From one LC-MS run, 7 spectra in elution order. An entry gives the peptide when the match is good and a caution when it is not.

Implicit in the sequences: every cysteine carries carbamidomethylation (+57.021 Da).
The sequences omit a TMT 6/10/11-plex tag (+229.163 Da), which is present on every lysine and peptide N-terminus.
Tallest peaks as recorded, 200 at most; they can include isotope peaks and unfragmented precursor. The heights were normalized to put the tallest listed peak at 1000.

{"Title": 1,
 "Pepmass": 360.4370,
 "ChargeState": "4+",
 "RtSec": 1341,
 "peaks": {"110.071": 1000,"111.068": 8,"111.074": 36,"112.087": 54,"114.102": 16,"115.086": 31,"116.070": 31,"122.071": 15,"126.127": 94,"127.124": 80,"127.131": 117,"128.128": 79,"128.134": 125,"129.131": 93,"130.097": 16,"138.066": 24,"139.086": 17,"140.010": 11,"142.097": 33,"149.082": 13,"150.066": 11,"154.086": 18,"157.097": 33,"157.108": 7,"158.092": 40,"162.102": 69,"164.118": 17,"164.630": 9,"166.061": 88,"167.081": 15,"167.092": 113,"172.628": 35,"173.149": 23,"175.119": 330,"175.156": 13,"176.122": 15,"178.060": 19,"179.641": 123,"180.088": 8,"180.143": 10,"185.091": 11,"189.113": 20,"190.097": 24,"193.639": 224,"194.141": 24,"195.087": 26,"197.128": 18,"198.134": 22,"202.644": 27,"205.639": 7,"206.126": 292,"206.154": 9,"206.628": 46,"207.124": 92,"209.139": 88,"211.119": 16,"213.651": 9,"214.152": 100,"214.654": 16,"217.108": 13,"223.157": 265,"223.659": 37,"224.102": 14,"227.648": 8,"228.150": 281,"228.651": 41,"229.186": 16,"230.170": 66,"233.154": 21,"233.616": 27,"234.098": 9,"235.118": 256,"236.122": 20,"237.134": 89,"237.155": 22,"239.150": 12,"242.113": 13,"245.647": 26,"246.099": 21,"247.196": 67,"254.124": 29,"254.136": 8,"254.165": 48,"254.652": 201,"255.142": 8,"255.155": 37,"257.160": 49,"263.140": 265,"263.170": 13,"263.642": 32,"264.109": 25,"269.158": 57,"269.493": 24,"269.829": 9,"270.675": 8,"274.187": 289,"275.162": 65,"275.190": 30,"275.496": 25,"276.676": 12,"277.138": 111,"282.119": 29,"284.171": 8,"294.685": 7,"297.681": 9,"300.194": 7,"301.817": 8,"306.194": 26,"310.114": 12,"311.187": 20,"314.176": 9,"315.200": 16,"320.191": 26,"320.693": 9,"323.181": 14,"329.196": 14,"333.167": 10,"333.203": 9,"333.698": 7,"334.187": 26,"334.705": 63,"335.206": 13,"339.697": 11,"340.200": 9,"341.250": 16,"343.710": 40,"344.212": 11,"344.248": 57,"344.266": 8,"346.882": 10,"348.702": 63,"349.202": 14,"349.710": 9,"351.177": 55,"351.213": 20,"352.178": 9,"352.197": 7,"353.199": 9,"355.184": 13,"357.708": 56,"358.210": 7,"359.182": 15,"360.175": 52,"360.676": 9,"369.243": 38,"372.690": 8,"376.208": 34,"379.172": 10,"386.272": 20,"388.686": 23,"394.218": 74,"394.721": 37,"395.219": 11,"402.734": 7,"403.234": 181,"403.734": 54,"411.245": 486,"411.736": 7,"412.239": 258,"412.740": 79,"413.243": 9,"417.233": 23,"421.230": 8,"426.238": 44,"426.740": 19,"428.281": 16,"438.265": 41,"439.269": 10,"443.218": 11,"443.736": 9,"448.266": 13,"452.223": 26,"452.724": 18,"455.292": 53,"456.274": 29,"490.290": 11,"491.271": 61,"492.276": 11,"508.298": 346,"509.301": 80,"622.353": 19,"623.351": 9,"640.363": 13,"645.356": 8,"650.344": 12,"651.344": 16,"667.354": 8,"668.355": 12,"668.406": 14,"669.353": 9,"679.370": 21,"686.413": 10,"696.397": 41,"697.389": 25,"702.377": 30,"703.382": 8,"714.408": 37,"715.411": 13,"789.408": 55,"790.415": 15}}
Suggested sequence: RS[Phospho]PSGHPHVR
Probability: 98%
Identified fragments: 110.071 immonium H, 111.074 immonium H iso1, 112.087 immonium R-NH3, 126.127 reporter, 127.124 reporter, 127.131 reporter, 128.128 reporter, 128.134 reporter, 129.131 reporter, 157.097 internal-PS-CO, 157.108 y1-H2O, 158.092 y1-NH3, 167.081 internal-PS-H2O, 167.092 internal-GH-CO, 175.119 y1, 176.122 y1 iso1, 185.091 internal-PS, 193.639 b1 2+, 194.141 b1 2+ iso1, 195.087 internal-GH, 206.126 y3 2+, 206.628 y3 2+ iso1, 207.124 internal-HP-CO, 209.139 internal-HV-CO, 224.102 internal-PSG-H2O, 228.150 b2-H3PO4 2+, 228.651 b2-H3PO4 2+ iso1, 230.170 tag ion, 235.118 internal-HP, 236.122 internal-HP iso1, 237.134 internal-HV, 242.113 internal-PSG, 254.652 y4 2+, 255.155 y4 2+ iso1, 257.160 y2-NH3, 264.109 internal-SGH-H2O, 274.187 y2, 275.190 y2 iso1, 276.676 b3-H3PO4 2+, 277.138 b2 2+, 282.119 internal-SGH, 320.191 b4-H3PO4 2+, 320.693 b4-H3PO4 2+ iso1, 323.181 y5 2+, 334.187 internal-PHV, 348.702 b5-H3PO4 2+, 349.202 b5-H3PO4 2+ iso1, 379.172 internal-PSGH, 386.272 b1, 388.686 b5-H2O 2+, 394.218 y3-NH3, 395.219 y3-NH3 iso1, 411.245 y3, 417.233 b6-H3PO4 2+, 443.736 y8 2+, 455.292 b2-H3PO4, 490.290 y4-H2O, 491.271 y4-NH3, 492.276 y4-NH3 iso1, 508.298 y4, 509.301 y4 iso1, 645.356 y5, 696.397 b5-H3PO4, 702.377 y6, 703.382 y6 iso1, 789.408 y7, 790.415 y7 iso1

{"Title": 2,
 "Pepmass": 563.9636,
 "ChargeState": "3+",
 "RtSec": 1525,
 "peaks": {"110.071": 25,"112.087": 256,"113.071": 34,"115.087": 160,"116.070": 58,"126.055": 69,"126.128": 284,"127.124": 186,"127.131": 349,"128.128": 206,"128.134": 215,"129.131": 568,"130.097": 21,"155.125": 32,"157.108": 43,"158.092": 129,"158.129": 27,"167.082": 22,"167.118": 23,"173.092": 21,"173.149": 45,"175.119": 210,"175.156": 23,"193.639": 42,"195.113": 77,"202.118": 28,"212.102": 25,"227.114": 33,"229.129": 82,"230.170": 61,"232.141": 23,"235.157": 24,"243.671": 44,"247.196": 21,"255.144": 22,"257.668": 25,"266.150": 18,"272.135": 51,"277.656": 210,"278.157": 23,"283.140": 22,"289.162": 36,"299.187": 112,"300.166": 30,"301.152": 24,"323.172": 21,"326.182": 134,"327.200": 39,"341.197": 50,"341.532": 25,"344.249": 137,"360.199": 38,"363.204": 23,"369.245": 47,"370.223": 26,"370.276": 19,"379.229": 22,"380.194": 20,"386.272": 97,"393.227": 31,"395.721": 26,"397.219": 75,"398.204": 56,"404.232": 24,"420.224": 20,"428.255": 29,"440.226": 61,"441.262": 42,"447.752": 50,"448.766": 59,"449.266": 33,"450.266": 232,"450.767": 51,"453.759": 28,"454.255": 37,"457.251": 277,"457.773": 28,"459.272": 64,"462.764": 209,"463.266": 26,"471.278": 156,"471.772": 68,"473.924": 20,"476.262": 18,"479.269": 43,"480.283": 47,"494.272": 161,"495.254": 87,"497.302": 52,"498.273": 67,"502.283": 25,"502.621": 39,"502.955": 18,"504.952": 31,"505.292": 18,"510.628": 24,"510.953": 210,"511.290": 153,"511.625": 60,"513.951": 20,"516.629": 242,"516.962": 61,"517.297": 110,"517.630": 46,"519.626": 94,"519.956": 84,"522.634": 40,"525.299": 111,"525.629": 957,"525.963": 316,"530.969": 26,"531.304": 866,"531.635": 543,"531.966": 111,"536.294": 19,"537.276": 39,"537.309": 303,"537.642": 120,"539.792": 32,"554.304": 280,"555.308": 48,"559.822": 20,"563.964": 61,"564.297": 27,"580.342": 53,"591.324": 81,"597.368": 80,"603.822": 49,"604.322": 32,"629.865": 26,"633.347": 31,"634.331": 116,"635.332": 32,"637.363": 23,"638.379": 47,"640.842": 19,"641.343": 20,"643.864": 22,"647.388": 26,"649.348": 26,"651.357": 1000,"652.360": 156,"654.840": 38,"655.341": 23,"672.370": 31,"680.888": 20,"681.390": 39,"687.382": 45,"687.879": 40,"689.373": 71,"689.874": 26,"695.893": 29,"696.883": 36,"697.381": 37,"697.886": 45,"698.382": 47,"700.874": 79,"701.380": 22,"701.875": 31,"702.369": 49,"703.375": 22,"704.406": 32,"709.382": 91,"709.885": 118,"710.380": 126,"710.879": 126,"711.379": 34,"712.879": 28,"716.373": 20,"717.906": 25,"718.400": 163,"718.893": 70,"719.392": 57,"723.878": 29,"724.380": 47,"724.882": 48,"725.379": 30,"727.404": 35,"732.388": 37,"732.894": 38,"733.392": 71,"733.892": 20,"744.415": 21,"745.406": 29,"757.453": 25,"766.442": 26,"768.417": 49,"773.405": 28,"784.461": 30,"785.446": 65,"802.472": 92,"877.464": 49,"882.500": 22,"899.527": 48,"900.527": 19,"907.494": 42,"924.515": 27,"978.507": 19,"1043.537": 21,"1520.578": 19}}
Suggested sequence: RQT[Phospho]TSRPPPAGGR
Probability: 95%
Identified fragments: 112.087 immonium R-NH3, 126.128 reporter, 127.124 reporter, 127.131 reporter, 128.128 reporter, 128.134 reporter, 129.131 reporter, 157.108 y1-H2O, 158.092 y1-NH3, 167.118 internal-PP-CO, 175.119 y1, 193.639 b1 2+, 195.113 internal-PP, 229.129 y5 2+, 230.170 tag ion, 232.141 y2, 257.668 b2 2+, 266.150 internal-PPA, 272.135 y3-NH3, 277.656 y6 2+, 278.157 y6 2+ iso1, 283.140 internal-PAGG, 289.162 y3, 299.187 b3-H3PO4 2+, 323.172 internal-PPAG, 326.182 y7 2+, 360.199 y4, 363.204 internal-PPPA, 380.194 internal-PPAGG, 386.272 b1, 393.227 b5-H3PO4 2+, 395.721 y8-NH3 2+, 404.232 y8 2+, 420.224 internal-PPPAG, 440.226 y5-NH3, 447.752 y9 2+, 457.251 y5, 471.278 b6-H3PO4 2+, 497.302 b2-NH3, 498.273 y10 2+, 531.304 precursor-H3PO4 3+, 531.635 precursor-H3PO4 3+ iso1, 531.966 precursor-H3PO4 3+ iso2, 537.276 y6-NH3, 539.792 y11-H3PO4 2+, 554.304 y6, 555.308 y6 iso1, 563.964 precursor 3+, 564.297 precursor 3+ iso1, 597.368 b3-H3PO4, 603.822 y12-H3PO4 2+, 604.322 y12-H3PO4 2+ iso1, 634.331 y7-NH3, 635.332 y7-NH3 iso1, 651.357 y7, 652.360 y7 iso1, 680.888 b11-H3PO4 2+, 785.446 b5-H3PO4, 877.464 y9-NH3, 978.507 y10-NH3

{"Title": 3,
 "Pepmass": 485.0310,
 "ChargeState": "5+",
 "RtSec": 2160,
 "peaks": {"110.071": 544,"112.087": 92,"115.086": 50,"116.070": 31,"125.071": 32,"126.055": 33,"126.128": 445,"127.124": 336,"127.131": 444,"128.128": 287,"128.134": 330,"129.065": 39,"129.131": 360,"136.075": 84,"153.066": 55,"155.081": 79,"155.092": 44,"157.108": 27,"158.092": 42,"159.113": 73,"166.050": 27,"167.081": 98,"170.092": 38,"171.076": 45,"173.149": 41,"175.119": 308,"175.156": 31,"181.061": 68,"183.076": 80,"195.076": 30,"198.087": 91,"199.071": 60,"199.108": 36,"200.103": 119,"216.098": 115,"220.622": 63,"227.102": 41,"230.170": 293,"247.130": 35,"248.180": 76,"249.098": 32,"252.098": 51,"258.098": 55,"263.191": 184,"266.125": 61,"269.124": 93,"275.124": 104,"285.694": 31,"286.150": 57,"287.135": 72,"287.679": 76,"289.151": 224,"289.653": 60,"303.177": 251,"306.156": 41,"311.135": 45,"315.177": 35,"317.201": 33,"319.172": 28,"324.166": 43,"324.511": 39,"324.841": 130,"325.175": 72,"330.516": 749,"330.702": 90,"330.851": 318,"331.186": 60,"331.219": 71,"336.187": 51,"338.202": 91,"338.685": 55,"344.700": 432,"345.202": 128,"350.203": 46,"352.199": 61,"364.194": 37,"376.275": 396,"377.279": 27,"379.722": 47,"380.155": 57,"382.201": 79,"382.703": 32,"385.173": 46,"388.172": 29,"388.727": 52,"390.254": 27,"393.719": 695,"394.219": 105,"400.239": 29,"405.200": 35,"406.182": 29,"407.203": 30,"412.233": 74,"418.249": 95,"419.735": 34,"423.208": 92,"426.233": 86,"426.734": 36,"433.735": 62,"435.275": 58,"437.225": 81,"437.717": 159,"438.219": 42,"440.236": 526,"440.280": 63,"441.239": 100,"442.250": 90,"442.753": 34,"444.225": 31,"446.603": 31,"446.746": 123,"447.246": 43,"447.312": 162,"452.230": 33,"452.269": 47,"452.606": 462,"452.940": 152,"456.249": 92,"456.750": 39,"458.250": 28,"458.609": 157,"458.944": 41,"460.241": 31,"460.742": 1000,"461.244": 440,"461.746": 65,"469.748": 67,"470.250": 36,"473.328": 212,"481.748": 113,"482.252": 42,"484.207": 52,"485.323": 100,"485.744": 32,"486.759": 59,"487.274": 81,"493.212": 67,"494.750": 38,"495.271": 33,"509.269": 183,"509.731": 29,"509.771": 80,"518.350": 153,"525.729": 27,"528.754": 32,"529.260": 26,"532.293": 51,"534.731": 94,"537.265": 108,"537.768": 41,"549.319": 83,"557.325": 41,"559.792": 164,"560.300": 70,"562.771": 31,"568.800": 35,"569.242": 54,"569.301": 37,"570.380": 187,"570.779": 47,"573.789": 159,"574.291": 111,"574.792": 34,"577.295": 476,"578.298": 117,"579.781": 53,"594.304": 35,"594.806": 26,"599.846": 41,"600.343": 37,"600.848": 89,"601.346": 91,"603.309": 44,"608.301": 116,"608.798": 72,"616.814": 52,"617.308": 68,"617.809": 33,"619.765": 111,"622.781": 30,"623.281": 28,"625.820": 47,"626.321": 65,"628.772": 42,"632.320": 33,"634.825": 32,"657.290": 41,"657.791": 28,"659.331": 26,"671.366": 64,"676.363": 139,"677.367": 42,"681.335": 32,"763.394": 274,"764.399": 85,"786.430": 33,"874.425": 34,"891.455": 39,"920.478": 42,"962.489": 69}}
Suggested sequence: TSNRYS[Phospho]PESQAQSVHHQR
Probability: 99%
Identified fragments: 110.071 immonium H, 112.087 immonium R-NH3, 126.128 reporter, 127.124 reporter, 127.131 reporter, 128.128 reporter, 128.134 reporter, 129.131 reporter, 136.075 immonium Y, 157.108 y1-H2O, 158.092 y1-NH3, 175.119 y1, 198.087 internal-SQ-H2O, 199.108 internal-PE-CO, 200.103 internal-QA, 216.098 internal-SQ, 220.622 y3 2+, 227.102 internal-PE, 230.170 tag ion, 247.130 internal-HH-CO, 266.125 internal-HQ, 269.124 internal-SQA-H2O, 275.124 internal-HH, 286.150 y2-NH3, 287.135 internal-SQA, 289.151 y4 2+, 289.653 y4 2+ iso1, 303.177 y2, 306.156 internal-SVH-H2O, 324.166 internal-SVH, 331.219 b1, 336.187 b4-NH3 2+, 338.685 y5 2+, 344.700 b4 2+, 345.202 b4 2+ iso1, 382.201 y6 2+, 382.703 y6 2+ iso1, 390.254 a2, 400.239 b2-H2O, 418.249 b2, 423.208 y3-NH3, 426.233 b5 2+, 426.734 b5 2+ iso1, 437.225 y7-H2O 2+, 437.717 y7-NH3 2+, 438.219 y7-NH3 2+ iso1, 440.236 y3, 441.239 y3 iso1, 460.742 b6-H3PO4 2+, 461.244 b6-H3PO4 2+ iso1, 461.746 b6-H3PO4 2+ iso2, 481.748 y8 2+, 482.252 y8 2+ iso1, 509.269 b7-H3PO4 2+, 509.731 b6 2+, 509.771 b7-H3PO4 2+ iso1, 532.293 b3, 537.265 y9-NH3 2+, 537.768 y9-NH3 2+ iso1, 573.789 b8-H3PO4 2+, 574.291 b8-H3PO4 2+ iso1, 574.792 b8-H3PO4 2+ iso2, 577.295 y4, 578.298 y4 iso1, 617.308 b9-H3PO4 2+, 617.809 b9-H3PO4 2+ iso1, 622.781 b8 2+, 623.281 b8 2+ iso1, 657.290 b9-H2O 2+, 657.791 b9-H2O 2+ iso1, 659.331 y5-NH3, 671.366 b4-NH3, 676.363 y5, 677.367 y5 iso1, 681.335 b10-H3PO4 2+, 763.394 y6, 764.399 y6 iso1, 874.425 y7-NH3, 891.455 y7, 920.478 b6-H3PO4, 962.489 y8

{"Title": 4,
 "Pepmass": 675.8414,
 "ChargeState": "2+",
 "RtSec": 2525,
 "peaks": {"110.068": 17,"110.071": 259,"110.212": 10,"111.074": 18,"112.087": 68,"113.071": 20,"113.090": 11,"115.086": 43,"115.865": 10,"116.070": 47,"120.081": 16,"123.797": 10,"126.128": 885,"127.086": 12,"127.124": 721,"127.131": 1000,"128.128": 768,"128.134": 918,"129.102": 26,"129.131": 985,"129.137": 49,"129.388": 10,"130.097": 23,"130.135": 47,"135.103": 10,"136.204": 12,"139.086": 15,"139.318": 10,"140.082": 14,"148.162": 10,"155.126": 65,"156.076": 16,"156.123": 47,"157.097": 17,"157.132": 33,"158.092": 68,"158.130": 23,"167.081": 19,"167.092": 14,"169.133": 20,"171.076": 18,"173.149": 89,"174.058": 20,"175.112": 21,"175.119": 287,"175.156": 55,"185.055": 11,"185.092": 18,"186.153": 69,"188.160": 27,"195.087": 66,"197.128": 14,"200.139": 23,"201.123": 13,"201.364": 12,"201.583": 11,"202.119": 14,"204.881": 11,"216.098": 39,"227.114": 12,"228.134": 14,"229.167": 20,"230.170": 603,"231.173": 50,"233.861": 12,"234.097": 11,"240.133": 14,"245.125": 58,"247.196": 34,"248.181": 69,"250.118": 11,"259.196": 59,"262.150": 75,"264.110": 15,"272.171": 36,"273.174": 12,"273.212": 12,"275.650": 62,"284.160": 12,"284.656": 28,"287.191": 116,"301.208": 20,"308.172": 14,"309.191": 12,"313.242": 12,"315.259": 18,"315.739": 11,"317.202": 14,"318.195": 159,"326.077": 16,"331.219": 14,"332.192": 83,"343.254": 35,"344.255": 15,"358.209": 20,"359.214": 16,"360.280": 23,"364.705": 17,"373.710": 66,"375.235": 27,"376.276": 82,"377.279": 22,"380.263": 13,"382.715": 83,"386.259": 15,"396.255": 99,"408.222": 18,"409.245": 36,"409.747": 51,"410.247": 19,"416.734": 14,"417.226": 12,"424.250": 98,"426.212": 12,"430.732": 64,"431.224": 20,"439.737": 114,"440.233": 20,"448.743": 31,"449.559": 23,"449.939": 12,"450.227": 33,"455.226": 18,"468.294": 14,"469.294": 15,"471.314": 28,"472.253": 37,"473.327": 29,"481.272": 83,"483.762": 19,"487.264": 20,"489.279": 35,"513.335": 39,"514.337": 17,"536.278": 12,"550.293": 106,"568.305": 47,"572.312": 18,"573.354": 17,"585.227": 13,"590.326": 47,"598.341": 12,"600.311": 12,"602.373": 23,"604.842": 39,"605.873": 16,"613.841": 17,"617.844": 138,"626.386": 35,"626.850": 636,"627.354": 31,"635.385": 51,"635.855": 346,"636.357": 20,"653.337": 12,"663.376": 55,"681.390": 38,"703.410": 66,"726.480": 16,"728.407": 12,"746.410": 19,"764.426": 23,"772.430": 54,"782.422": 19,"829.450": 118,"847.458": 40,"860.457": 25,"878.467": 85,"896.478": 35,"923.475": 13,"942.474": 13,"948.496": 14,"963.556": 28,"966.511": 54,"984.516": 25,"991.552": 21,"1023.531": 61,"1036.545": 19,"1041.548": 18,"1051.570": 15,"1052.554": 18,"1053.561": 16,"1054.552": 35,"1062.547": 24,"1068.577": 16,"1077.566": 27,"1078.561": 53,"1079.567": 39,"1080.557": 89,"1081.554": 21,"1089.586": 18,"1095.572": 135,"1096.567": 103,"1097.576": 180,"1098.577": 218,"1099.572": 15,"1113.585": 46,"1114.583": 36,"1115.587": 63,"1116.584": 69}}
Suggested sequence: GHGS[Phospho]LTNISR
Probability: 95%
Identified fragments: 110.071 immonium H, 111.074 immonium H iso1, 112.087 immonium R-NH3, 113.090 immonium R-NH3 iso1, 126.128 reporter, 127.124 reporter, 127.131 reporter, 128.128 reporter, 128.134 reporter, 129.131 reporter, 129.137 reporter, 130.135 reporter, 158.092 y1-NH3, 175.119 y1, 230.170 tag ion, 231.173 tag ion iso1, 245.125 y2-NH3, 259.196 a1, 262.150 y2, 287.191 b1, 332.192 b5-H3PO4 2+, 358.209 y3-NH3, 375.235 y3, 382.715 b6-H3PO4 2+, 396.255 a2, 424.250 b2, 439.737 b7-H3PO4 2+, 472.253 y4-NH3, 481.272 b3, 483.762 y9-H3PO4 2+, 489.279 y4, 550.293 b4-H3PO4, 572.312 y5-H2O, 590.326 y5, 626.850 precursor-H3PO4 2+, 627.354 precursor-H3PO4 2+ iso1, 663.376 b5-H3PO4, 703.410 y6, 764.426 b6-H3PO4, 772.430 y7-H3PO4, 829.450 y8-H3PO4, 878.467 b7-H3PO4, 966.511 y9-H3PO4, 991.552 b8-H3PO4

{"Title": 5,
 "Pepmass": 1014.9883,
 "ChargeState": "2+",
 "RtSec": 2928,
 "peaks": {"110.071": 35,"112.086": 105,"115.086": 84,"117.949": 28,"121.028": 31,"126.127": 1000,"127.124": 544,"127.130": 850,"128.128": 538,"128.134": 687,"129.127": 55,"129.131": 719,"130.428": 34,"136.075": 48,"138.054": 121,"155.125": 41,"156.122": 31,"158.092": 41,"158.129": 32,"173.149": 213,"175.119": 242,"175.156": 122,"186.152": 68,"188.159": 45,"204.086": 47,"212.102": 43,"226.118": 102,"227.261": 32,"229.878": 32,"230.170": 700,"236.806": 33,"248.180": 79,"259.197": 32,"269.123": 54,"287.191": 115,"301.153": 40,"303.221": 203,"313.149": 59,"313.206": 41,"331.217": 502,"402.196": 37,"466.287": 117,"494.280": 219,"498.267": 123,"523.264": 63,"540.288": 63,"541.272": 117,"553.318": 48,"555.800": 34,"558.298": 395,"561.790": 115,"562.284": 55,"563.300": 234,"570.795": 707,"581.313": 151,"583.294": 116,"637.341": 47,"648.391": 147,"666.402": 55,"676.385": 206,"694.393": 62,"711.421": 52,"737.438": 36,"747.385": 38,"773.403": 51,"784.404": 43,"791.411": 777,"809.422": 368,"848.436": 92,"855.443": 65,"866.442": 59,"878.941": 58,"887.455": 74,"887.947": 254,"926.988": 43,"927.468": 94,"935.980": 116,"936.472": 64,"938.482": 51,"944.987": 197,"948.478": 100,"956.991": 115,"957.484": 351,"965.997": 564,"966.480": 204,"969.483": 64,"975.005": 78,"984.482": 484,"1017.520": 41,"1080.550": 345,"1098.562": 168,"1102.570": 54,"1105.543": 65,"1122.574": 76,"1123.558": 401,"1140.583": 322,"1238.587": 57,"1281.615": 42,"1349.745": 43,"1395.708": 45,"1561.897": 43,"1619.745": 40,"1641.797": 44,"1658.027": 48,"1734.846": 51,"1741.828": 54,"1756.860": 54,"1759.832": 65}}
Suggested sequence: TYS[Phospho]IDGPNASRPQSAR
Probability: 99%
Identified fragments: 112.086 immonium R-NH3, 126.127 reporter, 127.124 reporter, 127.130 reporter, 128.128 reporter, 128.134 reporter, 129.127 reporter, 129.131 reporter, 136.075 immonium Y, 158.092 y1-NH3, 175.119 y1, 212.102 internal-PN, 226.118 internal-PQ, 230.170 tag ion, 269.123 internal-GPN, 303.221 a1, 313.149 internal-PQS, 331.217 b1, 466.287 a2, 494.280 b2, 540.288 y5-H2O, 541.272 y5-NH3, 558.298 y5, 561.790 y11-H2O 2+, 562.284 y11-NH3 2+, 563.300 b3-H3PO4, 570.795 y11 2+, 676.385 b4-H3PO4, 784.404 y7-NH3, 791.411 b5-H3PO4, 848.436 b6-H3PO4, 855.443 y8-NH3, 878.941 b15-H3PO4 2+, 965.997 precursor-H3PO4 2+, 969.483 y9-NH3, 1122.574 y11-H2O, 1123.558 y11-NH3, 1140.583 y11, 1238.587 y12-NH3

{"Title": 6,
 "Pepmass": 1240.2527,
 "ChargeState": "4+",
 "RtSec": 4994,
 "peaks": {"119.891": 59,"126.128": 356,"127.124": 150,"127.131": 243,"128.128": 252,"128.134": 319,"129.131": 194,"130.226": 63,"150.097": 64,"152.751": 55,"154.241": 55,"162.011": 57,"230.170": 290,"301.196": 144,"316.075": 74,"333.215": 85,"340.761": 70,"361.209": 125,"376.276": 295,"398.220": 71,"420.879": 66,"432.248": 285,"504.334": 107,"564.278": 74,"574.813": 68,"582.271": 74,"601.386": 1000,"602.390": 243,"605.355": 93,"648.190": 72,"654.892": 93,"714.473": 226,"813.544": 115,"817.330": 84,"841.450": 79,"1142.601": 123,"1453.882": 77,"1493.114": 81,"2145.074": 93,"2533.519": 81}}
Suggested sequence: MAPPPKEVEEDS[Phospho]EDEEM[Oxidation]S[Phospho]EDEEDDS[Phospho]S[Phospho]GEEVVIPQK
Probability: 65%
Lower-ranked matches: anything else, 35%
Identified fragments: 126.128 reporter, 127.124 reporter, 127.131 reporter, 128.128 reporter, 128.134 reporter, 129.131 reporter, 230.170 tag ion, 301.196 y3 2+, 333.215 a1, 361.209 b1, 376.276 y1, 432.248 b2, 504.334 y2, 601.386 y3, 602.390 y3 iso1, 605.355 b7 2+, 654.892 b8 2+, 714.473 y4, 813.544 y5, 841.450 b11 2+

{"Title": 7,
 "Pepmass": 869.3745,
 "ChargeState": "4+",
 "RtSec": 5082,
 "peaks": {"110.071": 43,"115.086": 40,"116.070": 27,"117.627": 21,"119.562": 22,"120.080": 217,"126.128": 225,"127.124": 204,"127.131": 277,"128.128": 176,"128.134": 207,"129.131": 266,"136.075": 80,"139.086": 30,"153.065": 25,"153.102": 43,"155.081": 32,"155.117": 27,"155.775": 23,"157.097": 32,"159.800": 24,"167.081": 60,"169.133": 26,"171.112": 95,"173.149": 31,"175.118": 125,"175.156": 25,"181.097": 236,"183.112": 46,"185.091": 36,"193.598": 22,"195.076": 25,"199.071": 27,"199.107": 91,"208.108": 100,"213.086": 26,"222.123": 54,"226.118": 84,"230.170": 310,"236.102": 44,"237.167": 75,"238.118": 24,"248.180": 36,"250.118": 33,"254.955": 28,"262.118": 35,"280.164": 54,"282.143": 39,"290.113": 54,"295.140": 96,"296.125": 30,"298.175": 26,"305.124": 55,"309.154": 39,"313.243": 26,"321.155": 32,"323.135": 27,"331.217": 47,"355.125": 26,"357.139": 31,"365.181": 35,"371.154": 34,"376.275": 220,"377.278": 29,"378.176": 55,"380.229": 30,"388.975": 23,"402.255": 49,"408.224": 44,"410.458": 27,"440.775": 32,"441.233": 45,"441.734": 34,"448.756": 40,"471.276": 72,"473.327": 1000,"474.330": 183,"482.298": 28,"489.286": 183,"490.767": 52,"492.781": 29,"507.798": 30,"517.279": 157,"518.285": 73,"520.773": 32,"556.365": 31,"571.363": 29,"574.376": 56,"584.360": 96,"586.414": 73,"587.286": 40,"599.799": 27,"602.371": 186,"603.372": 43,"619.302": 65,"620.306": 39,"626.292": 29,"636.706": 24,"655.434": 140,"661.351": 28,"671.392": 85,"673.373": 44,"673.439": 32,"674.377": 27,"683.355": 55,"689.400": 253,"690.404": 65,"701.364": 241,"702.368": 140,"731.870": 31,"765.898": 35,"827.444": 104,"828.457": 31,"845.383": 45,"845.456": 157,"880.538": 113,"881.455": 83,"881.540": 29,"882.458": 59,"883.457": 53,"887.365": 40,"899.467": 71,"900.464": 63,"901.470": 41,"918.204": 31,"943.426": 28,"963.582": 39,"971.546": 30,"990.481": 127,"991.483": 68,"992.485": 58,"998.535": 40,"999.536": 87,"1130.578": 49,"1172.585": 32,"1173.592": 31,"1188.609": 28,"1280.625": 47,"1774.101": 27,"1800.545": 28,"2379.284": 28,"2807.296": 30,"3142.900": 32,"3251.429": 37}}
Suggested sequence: TASISSS[Phospho]PS[Phospho]EGT[Phospho]PTVGSYGCTPQS[Phospho]LPK
Probability: 30%
Lower-ranked matches: TASISS[Phospho]SPS[Phospho]EGT[Phospho]PTVGSYGCTPQS[Phospho]LPK, 15%; TASISS[Phospho]SPSEGT[Phospho]PTVGSYGCT[Phospho]PQS[Phospho]LPK, 15%; TASISS[Phospho]SPSEGT[Phospho]PT[Phospho]VGSYGCTPQS[Phospho]LPK, 5%; anything else, 35%
Identified fragments (top candidate): 126.128 reporter, 127.124 reporter, 127.131 reporter, 128.128 reporter, 128.134 reporter, 129.131 reporter, 136.075 immonium Y, 230.170 tag ion, 237.167 y2 2+, 280.164 internal-PTV-H2O, 298.175 internal-PTV, 331.217 b1, 376.275 y1, 377.278 y1 iso1, 402.255 b2, 440.775 y6-H3PO4 2+, 441.233 y5 2+, 441.734 y5 2+ iso1, 471.276 b3-H2O, 473.327 y2, 474.330 y2 iso1, 489.286 b3, 574.376 a4, 584.360 b4-H2O, 586.414 y3, 602.371 b4, 603.372 b4 iso1, 655.434 y4-H3PO4, 671.392 b5-H2O, 689.400 b5, 690.404 b5 iso1, 845.456 b7-H3PO4, 880.538 y6-H3PO4, 881.455 y5, 881.540 y6-H3PO4 iso1, 882.458 y5 iso1, 883.457 y5 iso2, 943.426 b7

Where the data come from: The specimen is from Homo sapiens. Sample details: material: biliary tract cancer cells; strain: KKU-100; time: 15 min; extract: Fe(III)-IMAC phosphopeptide enrichment. Digestion was done with trypsin. What were the spectra measured on? Q Exactive.